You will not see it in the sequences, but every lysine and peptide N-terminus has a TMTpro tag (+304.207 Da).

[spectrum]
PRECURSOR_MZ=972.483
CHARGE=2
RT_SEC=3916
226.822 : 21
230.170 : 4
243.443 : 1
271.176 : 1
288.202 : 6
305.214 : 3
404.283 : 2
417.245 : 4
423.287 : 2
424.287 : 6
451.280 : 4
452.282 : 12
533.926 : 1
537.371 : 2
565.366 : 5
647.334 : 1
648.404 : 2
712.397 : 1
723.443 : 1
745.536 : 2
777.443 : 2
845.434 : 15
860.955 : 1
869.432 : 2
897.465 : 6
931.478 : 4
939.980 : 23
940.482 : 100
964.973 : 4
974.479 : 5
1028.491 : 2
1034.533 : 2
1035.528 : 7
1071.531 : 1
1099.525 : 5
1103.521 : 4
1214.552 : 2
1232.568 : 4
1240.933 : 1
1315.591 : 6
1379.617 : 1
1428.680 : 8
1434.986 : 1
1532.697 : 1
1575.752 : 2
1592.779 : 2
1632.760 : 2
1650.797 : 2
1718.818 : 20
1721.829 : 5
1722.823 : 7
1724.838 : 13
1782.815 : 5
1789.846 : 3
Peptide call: FLM(+15.99)EEEPTTEEIR
Confidence: secure, 99%
Alternative assignments: n/a
Molecular formula: C78[13C]7H135N17[15N]2O30S; Calculated mass: 1942.9518 Da; Intensity explained: 58%; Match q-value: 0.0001; From protein: Elongation factor G 2 (fusA2, Q6MP77); Position in protein: 232-244; Measured neutral mass: 1942.951 Da; Order not fixed by the main ion series: P7-T8, T9-E10, I12-R13
Matched peaks: {"271.176": "y2-NH3", "288.202": "y2", "305.214": "tag ion", "417.245": "y3", "424.287": "a1", "452.282": "b1", "537.371": "a2", "565.366": "b2", "647.334": "y5", "648.404": "b3-CH4SO", "712.397": "b3", "777.443": "b4-CH4SO", "845.434": "y7", "940.482": "p-CH4SO++", "974.479": "y8", "1035.528": "b6-CH4SO", "1071.531": "a6", "1099.525": "b6", "1103.521": "y9", "1214.552": "y10-H2O", "1232.568": "y10", "1315.591": "y11-CH4SO", "1428.680": "y12-CH4SO"}

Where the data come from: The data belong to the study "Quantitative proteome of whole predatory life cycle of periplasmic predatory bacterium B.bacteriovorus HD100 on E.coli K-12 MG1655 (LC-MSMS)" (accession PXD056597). In terms of species, the sample is from Bdellovibrio bacteriovorus HD100. Recorded for this sample: strain: HD100 and K-12 MG1655; material: cell pellet; genotype: wild type; medium: Ca/HEPES buffer. Peptides were generated by digestion with trypsin. Mass spectrometer: Orbitrap Fusion Lumos.